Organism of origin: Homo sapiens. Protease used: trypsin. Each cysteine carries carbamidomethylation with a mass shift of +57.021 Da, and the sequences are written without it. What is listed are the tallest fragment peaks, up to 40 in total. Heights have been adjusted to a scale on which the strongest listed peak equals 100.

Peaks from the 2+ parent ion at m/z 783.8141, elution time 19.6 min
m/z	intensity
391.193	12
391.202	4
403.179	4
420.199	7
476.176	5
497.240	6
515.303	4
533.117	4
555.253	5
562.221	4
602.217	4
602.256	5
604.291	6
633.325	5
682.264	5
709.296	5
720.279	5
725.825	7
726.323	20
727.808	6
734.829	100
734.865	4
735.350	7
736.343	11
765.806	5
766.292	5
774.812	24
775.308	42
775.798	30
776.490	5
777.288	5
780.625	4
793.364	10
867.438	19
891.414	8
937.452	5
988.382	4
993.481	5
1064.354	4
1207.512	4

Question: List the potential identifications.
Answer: CTVDGS[+79.9663]PHELESR
Probability correct: 99%

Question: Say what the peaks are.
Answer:
ion	m/z
y3	391.193
y5	633.325
y7	867.438
b4	476.176
y9-98	993.481
y9-98^2	497.240
y11-98^2	604.291
b6-98	602.217
b11-98	1207.512
p-98^2	734.829
p-18^2	774.812
p-17^2	775.308